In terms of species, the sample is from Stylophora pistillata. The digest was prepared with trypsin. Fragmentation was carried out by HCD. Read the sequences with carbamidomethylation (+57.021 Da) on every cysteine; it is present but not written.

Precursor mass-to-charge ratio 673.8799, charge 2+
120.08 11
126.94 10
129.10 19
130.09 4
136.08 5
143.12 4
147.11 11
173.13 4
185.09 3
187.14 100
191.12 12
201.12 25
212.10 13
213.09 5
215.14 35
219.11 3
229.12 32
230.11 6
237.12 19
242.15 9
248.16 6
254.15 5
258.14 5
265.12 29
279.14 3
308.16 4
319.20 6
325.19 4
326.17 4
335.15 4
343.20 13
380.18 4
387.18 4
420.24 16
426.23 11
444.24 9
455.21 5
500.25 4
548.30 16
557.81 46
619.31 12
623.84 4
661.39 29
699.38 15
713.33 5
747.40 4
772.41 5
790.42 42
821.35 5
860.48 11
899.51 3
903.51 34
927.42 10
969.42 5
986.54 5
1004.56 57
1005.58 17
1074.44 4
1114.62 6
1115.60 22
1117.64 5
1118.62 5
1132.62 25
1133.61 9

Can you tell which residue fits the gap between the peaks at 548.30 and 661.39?
For a gap of 113.09, the match is leucine or isoleucine (L/I), with residue mass 113.08.

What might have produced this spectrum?
TLQTLELQTATK (prob. 0.99)

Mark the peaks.
y1 = 147.11 | y2 = 248.16 | y3 = 319.20 | y4 = 420.24 | y5 = 548.30 | y6 = 661.39 | y7 = 790.42 | y8 = 903.51 | y9 = 1004.56 | y10 = 1132.62 | b2 = 215.14 | b3 = 343.20 | b4 = 444.24 | y1-H2O = 129.10 | y1-NH3 = 130.09 | y7-H2O = 772.41 | y9-H2O = 986.54 | y10-H2O = 1114.62 | y10-NH3 = 1115.60 | y10-H2O^2+ = 557.81 | b3-H2O = 325.19 | b3-NH3 = 326.17 | b4-H2O = 426.23 | a2 = 187.14 | internal QT-H2O = 212.10 | internal QT = 230.11 | internal LQ = 242.15